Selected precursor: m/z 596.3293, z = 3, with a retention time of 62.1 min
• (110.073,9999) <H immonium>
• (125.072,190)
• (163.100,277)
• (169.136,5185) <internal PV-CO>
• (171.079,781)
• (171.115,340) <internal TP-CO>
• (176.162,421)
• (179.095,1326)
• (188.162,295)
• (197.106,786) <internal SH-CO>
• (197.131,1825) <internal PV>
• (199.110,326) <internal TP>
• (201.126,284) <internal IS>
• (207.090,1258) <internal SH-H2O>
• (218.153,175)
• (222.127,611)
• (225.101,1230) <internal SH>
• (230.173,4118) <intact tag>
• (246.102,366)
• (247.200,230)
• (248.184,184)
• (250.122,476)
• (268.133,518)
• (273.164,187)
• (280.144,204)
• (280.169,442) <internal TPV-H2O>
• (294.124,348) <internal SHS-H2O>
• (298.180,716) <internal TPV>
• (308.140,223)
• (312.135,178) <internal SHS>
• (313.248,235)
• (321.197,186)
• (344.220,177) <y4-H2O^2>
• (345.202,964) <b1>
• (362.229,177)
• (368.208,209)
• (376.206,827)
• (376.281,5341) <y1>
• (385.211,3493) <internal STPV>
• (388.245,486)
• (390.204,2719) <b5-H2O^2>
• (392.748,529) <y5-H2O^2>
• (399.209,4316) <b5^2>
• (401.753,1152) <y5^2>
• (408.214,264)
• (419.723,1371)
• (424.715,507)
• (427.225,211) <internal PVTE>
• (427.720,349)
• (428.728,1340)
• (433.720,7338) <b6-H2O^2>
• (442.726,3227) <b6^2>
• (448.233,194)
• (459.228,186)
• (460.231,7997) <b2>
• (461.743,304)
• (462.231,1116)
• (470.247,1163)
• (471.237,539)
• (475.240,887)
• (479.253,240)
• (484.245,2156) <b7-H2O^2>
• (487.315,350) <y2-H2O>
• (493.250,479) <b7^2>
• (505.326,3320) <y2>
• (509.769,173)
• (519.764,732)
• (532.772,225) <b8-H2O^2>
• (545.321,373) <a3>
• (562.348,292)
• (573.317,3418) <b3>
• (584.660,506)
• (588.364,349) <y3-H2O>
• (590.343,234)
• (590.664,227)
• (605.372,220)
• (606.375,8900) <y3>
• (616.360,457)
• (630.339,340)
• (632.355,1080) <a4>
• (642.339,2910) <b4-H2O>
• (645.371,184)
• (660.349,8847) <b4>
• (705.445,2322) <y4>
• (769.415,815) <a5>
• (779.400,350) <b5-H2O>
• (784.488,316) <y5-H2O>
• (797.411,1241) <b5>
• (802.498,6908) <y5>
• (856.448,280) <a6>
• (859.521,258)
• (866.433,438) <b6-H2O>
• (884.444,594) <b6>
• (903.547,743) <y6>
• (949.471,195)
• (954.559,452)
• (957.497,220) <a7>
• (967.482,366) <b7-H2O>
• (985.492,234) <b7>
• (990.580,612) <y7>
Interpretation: (tmt)-DDISHSTPVTEK(tmt), 99%
Mods: a TMT 6/10/11-plex tag on the N-terminus and a TMT 6/10/11-plex tag on K12
Theoretical neutral mass: 1785.9514 Da
Explained intensity: 84%
Observed mass: 1785.966 Da

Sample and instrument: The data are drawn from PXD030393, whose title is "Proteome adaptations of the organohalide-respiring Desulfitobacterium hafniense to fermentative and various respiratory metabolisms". The sample was taken from Desulfitobacterium hafniense DCB-2. Experimental condition: strain: DCB-2; material: cells; extract: OFF-Gel peptide fraction; fraction: 02. Digested with trypsin. Fragmentation: HCD; instrument: Orbitrap Fusion Lumos.